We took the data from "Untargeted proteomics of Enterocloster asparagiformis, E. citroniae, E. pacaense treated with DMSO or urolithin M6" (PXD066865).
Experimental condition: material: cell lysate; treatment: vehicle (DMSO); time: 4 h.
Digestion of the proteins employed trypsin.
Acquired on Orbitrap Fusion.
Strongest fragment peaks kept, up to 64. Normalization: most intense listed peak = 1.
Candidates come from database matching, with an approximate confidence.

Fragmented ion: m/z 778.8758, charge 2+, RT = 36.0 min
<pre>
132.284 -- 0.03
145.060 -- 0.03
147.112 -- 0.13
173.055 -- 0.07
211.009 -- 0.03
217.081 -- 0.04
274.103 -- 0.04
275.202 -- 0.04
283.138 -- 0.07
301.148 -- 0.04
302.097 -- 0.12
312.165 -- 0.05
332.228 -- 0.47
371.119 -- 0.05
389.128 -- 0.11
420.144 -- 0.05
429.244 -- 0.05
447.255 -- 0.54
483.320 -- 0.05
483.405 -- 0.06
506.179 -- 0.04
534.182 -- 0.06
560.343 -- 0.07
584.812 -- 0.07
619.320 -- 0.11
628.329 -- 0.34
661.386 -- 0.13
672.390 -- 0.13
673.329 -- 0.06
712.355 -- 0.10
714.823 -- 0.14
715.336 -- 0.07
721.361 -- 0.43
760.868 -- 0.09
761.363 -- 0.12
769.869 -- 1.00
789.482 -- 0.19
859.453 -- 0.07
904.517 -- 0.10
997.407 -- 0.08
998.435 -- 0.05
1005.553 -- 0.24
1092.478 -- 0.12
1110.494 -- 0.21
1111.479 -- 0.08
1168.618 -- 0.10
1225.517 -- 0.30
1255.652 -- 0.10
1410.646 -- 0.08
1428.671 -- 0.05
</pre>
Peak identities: y1 at 147.112 | y3 at 332.228 | y4 at 447.255 | y5 at 560.343 | y6 at 661.386 | y7 at 789.482 | y8 at 904.517 | y9 at 1005.553 | y10 at 1168.618 | y10²⁺ at 584.812 | y11 at 1255.652 | y11²⁺ at 628.329 | y13²⁺ at 721.361 | b2 at 173.055 | b3 at 302.097 | b4 at 389.128 | b9 at 997.407 | b10 at 1110.494 | b11 at 1225.517 | b13 at 1410.646 | y4-H2O at 429.244 | y11-H2O²⁺ at 619.320 | y13-H2O²⁺ at 712.355 | b4-H2O at 371.119 | b5-H2O at 534.182 | b10-H2O at 1092.478 | a2 at 145.060 | a3 at 274.103 | p-H2O²⁺ at 769.869 | int(ES) at 217.081 | int(N[Deamidated]GK) at 301.148
Top hit: DGESYTDKTIN[Deamidated]GKK
P(correct): 98%
Close rivals: none
PTMs: deamidation on N11 | Formula: C65H105N17O27 | Calculated monoisotopic mass: 1555.7366 Da | Precursor error: +0.3 ppm | Explained intensity: 81% | Backbone bonds with an ion: 12 of 13 | Protein: Cell wall-binding repeat protein (CLOSTASPAR_06705, C0DBP8) | Measured neutral mass: 1555.737 Da | Order not fixed by the main ion series: G12-K13